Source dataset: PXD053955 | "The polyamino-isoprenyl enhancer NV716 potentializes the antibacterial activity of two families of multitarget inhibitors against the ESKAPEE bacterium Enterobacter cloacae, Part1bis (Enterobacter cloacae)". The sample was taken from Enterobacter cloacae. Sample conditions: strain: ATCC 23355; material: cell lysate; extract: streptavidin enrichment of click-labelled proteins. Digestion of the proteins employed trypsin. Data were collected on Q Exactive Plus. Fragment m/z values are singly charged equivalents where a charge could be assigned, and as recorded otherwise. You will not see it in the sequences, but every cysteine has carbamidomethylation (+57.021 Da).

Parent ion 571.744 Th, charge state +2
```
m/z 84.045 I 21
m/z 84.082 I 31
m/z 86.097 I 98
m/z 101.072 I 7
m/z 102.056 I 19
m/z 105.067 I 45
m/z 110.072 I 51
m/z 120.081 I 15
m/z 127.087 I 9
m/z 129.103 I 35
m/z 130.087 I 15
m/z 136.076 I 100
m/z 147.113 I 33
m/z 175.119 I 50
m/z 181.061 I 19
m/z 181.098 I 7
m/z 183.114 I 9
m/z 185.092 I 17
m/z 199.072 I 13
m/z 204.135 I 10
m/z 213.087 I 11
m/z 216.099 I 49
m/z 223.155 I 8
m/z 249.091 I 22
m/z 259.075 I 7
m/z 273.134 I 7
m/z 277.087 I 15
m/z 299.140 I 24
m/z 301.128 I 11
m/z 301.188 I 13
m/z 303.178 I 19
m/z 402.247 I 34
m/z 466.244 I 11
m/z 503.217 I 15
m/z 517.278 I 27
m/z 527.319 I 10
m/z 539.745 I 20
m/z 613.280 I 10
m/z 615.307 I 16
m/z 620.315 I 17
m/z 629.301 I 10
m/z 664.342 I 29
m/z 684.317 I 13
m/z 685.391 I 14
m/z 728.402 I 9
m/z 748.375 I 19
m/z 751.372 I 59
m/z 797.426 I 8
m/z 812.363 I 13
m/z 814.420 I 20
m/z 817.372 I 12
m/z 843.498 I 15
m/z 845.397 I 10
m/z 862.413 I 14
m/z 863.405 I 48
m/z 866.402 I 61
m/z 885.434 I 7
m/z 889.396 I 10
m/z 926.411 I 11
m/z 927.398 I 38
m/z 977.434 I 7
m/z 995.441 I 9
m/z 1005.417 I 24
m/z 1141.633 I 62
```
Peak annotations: 84.05: imm(E-H2O); 101.07: imm(Q); 102.06: imm(E); 120.08: imm(F); 175.12: y1; 213.09: b2-CH4SO; 249.09: a2; 259.08: b2-H2O; 277.09: b2; 303.18: y2; 402.25: y3; 517.28: y4; 539.75: prec-CH4SO^2; 664.34: y5; 751.37: y6; 866.40: y7; 977.43: y8-H2O; 995.44: y8
ID: M(+15.99)EDSFDVQR [near certain]
Modified residues: oxidation on M1
Matched intensity: 29%
Cleavages seen: 8 of 8
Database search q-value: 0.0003
Measured neutral mass: 1141.473 Da
Residues whose order the peaks leave open: none